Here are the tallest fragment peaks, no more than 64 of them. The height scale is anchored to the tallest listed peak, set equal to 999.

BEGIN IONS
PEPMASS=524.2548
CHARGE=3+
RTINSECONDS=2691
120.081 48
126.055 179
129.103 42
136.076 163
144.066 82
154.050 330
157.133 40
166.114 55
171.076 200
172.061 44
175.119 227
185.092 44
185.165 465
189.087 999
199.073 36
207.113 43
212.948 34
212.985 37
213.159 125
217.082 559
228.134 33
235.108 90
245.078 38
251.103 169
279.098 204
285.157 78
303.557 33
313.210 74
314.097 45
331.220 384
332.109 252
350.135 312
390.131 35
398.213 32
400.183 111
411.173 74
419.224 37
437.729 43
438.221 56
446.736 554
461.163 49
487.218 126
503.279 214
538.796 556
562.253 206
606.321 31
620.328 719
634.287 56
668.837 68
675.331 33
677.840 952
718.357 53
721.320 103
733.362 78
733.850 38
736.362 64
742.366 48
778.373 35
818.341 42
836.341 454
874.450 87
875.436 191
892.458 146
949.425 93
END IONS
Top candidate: SEDYALPSYVDRR - almost certain
Modified residues: none
Molecular formula: C68H103N19O24
Precursor error: +0.1 ppm
Bond coverage: 9 of 12
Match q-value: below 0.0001
Protein: Cytochrome c oxidase subunit 4 isoform 1, mitochondrial (COX4I1, P00423)
Fragment matches: Y immonium 136.076 | y2²⁺ 166.114 | y1 175.119 | PS internal 185.092 | a2 189.087 | b2-H2O 199.073 | YA-CO internal 207.113 | b2 217.082 | YA internal 235.108 | ED internal 245.078 | SY internal 251.103 | DY internal 279.098 | y2-H2O 313.210 | b3-H2O 314.097 | y2 331.220 | b3 332.109 | DYA internal 350.135 | y6²⁺ 398.213 | y7-H2O²⁺ 437.729 | y7-NH3²⁺ 438.221 | y7²⁺ 446.736 | y8²⁺ 503.279 | y9²⁺ 538.796 | PSYVD internal 562.253 | y10²⁺ 620.328 | y11-H2O²⁺ 668.837 | y11²⁺ 677.840 | PSYVDR internal 718.357 | y12-H2O²⁺ 733.362 | y12-NH3²⁺ 733.850 | y12²⁺ 742.366 | y7-H2O 874.450 | y7-NH3 875.436 | y7 892.458

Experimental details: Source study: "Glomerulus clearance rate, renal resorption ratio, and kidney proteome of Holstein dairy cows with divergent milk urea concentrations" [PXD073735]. The sample analysed here came from Bos taurus. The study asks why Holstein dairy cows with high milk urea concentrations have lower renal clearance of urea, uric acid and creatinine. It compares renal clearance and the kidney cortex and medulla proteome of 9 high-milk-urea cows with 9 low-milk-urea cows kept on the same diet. Sample details: strain: German Holstein; material: kidney cortex and medulla; medium: total mixed ration, 15% crude protein. Proteins were digested with trypsin. Data were collected on Q Exactive HF.